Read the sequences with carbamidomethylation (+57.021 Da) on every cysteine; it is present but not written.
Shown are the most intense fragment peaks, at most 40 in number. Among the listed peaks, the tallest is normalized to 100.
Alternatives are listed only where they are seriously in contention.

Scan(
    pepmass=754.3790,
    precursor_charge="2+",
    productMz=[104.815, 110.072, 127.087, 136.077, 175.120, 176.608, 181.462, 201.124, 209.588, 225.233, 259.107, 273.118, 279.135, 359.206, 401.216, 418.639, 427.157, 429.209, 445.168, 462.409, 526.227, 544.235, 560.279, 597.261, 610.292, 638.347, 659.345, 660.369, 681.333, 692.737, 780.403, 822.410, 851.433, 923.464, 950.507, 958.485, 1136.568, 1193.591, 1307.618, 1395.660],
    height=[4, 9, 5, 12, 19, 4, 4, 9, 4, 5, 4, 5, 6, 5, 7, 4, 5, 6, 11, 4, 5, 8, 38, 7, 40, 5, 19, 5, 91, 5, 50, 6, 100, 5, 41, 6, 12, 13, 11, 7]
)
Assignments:
136.077 Y immonium
175.120 y1
201.124 b2
273.118 int. GSQ
401.216 a6
429.209 b6
560.279 y11-NH3++
610.292 y5
681.333 y6
780.403 y7
851.433 y8
950.507 y9
1136.568 y11
1193.591 y12
1307.618 y14
Best match: ISGGGGEVAVAGSQYR
Assignment confidence: 0.99
Modifications: none | Intensity explained: 75% | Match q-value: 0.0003 | Neutral mass: 1506.743 Da

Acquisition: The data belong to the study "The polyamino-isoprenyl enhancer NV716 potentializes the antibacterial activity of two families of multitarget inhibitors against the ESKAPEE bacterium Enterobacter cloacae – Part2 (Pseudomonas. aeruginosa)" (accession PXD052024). In terms of species, the sample is from Pseudomonas aeruginosa BWHPSA046. Lysate (1 mg/mL) incubated with CyC32yne 200 µM or DMSO overnight; click reaction with desthiobiotin-PEG3-azide; acetone precipitation; streptavidin enrichment; in-gel trypsin digestion; nanoLC-MS/MS on Q Exactive Plus (HCD). Sample details: strain: PAO1; material: total cell lysate; extract: streptavidin enrichment of desthiobiotin-clicked proteins. Proteolytic enzyme: trypsin. Instrument for these spectra: Q Exactive Plus. Charge deconvolution was applied to those fragments whose charge was readable.